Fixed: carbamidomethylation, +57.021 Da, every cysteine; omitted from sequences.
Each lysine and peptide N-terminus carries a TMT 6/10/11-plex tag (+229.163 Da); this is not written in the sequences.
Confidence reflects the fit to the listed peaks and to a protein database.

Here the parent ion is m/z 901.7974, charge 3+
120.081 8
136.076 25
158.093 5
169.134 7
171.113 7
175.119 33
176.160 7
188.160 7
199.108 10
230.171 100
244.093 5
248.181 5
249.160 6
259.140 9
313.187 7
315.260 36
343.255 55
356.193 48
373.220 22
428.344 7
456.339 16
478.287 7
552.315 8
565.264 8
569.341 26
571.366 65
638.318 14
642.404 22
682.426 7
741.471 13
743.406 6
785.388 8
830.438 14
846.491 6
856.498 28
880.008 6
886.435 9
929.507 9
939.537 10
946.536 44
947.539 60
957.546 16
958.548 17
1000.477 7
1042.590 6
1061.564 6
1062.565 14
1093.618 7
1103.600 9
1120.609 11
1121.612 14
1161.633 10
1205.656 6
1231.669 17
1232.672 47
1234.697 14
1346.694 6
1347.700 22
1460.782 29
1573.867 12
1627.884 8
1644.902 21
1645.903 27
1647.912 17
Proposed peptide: TFCFTNEGQALYLVSPTEIQR
Probability: 90%
Formula: C118[13C]4H188N29[15N]O37S; Monoisotopic mass: 2702.3577 Da; Explained intensity: 23%; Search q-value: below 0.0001; Source protein: Syntaxin-binding protein 5-like (Stxbp5l, Q5DQR4); Protein positions: 1029-1049; Species: Mus musculus; Precursor neutral mass: 2702.370 Da; Stretches of unproven order: T1-F2, E7-L11, P16-Q20
Ions assigned: 120.08 = F immonium, 136.08 = Y immonium, 158.09 = y1-NH3, 175.12 = y1, 230.17 = intact tag, 478.29 = b2, 638.32 = b3, 743.41 = y6, 785.39 = b4, 830.44 = y7, 886.44 = b5, 929.51 = y8, 1000.48 = b6, 1042.59 = y9, 1205.66 = y10
Likely also present: LLDAVDTYIPVPTR, 2+, precursor 901.52. Ions: 373.22 = y3, 456.34 = b2, 569.34 = y5, 571.37 = b3, 642.40 = b4, 682.43 = y6, 741.47 = b5, 856.50 = b6, 946.54 = y8, 957.55 = b7, 1061.56 = y9, 1120.61 = b8, 1231.67 = y11, 1346.69 = y12

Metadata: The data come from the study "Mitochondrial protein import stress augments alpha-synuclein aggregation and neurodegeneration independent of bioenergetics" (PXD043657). Origin (species): Mus musculus. Recorded for this sample: material: spinal cord, Triton X-100 insoluble fraction; extract: 0.5% Triton X-100 insoluble fraction. Proteins were proteolysed with trypsin. MS instrument: Orbitrap Fusion Lumos.